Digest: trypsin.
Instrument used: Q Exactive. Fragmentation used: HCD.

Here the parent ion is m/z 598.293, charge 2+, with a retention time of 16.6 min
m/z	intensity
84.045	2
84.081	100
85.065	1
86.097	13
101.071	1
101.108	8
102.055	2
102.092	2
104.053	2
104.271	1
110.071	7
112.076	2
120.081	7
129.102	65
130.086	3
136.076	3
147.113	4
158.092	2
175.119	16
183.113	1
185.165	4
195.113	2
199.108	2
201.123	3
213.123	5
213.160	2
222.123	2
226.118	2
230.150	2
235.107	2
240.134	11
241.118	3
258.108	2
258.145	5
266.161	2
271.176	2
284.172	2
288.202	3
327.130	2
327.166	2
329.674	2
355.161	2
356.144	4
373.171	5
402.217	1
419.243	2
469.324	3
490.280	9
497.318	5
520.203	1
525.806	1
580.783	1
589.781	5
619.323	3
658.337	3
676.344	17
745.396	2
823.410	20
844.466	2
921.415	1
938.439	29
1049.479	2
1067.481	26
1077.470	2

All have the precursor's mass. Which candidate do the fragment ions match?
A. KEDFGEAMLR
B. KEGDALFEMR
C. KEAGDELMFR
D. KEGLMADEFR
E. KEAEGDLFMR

KEDFGEAMLR (A). b and y ions with a match: 11 for A, 4 for B, 4 for C, 4 for D and 4 for E.

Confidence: almost certain, 99%
Peak assignments: imm(E-H2O) (84.045), imm(K-NH3) (84.081), imm(L/I) (86.097), a1 (101.108), imm(E) (102.055), imm(M) (104.053), imm(F) (120.081), y1-NH3 (158.092), y1 (175.119), a2 (230.150), b2-H2O (240.134), b2-NH3 (241.118), int(GEA) (258.108), b2 (258.145), y2-NH3 (271.176), y2 (288.202), y6-H2O^2 (329.674), b3-H2O (355.161), b3-NH3 (356.144), b3 (373.171), y3-NH3 (402.217), y3 (419.243), y4 (490.280), prec-NH3^2 (589.781), y5 (619.323), y6-H2O (658.337), y6 (676.344), y7 (823.410), y8-NH3 (921.415), y8 (938.439), y9-H2O (1049.479), y9 (1067.481)